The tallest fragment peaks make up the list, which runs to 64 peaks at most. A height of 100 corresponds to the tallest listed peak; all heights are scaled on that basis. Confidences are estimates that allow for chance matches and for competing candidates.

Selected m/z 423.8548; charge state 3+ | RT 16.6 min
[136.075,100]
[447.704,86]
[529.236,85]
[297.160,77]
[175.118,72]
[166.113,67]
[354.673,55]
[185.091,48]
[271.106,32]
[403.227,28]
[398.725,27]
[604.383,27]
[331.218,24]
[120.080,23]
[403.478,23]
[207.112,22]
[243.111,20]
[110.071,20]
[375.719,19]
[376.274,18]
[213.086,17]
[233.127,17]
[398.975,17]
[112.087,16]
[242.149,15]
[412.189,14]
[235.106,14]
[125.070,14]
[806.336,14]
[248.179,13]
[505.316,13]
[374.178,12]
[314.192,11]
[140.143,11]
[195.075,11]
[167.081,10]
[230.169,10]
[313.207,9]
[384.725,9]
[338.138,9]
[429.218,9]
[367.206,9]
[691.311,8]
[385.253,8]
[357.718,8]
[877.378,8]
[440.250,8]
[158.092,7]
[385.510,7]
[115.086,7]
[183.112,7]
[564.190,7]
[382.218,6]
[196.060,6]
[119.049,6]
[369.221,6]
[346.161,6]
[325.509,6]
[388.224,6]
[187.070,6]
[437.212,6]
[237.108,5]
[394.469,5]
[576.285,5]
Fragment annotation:
  136.075 imm. Y
  447.704 y7^2+
  529.236 y8^2+
  297.160 y4^2+
  175.118 y1
  166.113 y2^2+
  354.673 y5^2+
  185.091 a2
  331.218 y2
  120.080 imm. F
  207.112 int YA-CO
  213.086 b2
  112.087 imm. R-NH3
  412.189 y6^2+
  235.106 int YA
  806.336 y6-NH3
  314.192 y2-NH3
  195.075 b2-H2O
  313.207 y2-H2O
  429.218 y3-NH3
  691.311 y5-NH3
  877.378 y7-NH3
  158.092 y1-NH3
  385.510 y9^3+
  346.161 y5-NH3^2+
  187.070 int AD
  576.285 y4-NH3
Putative peptide: DPYADDFDRR - 0.99
PTMs: none
Formula: C54H76N16O20
Monoisotopic mass: 1268.5422 Da
Precursor error: +0.3 ppm
Matched intensity: 64%
Bond coverage: 8 of 9
Organism: Danio rerio
Neutral mass: 1268.543 Da
Order taken from the database: F7-D8

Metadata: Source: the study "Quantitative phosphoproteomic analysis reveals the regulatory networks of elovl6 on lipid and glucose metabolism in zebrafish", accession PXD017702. The sample derives from Danio rerio. The study asks how loss of the fatty acid elongase elovl6 rewires lipid and glucose metabolism in zebrafish liver. Livers of wild-type and elovl6 knockout fish (three fish pooled per sample, three samples per genotype) were analysed by transcriptomics, TMT proteomics and TMT phosphoproteomics. These runs are high-pH fractions of one TMT-labelled, phosphopeptide-enriched pool holding both genotypes. Recorded for this sample: material: liver; extract: IMAC phosphopeptide enrichment; tmt mix: wild type and elovl6 knockout livers. The protease used was trypsin. The measurements used Q Exactive Plus as the mass spectrometer and HCD for fragmentation.